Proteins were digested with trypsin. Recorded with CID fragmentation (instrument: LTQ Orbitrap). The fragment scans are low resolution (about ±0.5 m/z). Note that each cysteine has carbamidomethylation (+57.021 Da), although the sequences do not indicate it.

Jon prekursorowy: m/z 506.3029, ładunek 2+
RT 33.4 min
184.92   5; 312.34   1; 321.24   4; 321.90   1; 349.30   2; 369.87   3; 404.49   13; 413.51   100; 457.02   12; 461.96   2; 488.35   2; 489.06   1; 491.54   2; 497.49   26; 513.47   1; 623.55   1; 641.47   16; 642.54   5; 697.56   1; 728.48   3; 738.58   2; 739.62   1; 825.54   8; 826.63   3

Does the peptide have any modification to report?
The answer is no.

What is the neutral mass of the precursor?
Evaluating 2 × (m/z − 1.00728) gives 1010.591 Da.

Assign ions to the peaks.
y(6)²⁺ at 321.24, y(8)-H2O²⁺ at 404.49, y(8)²⁺ at 413.51, y(9)²⁺ at 457.02, precursor-H2O²⁺ at 497.49, y(6) at 641.47, y(6)+i at 642.54, y(7) at 728.48, y(8) at 825.54, y(8)+i at 826.63

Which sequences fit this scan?
1. VSPSPARLGK | 99%

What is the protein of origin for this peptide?
Succinate--CoA ligase [ADP-forming] subunit alpha (sucD, A0A8I2GV05, Rhizobium leguminosarum), residues 283 to 292.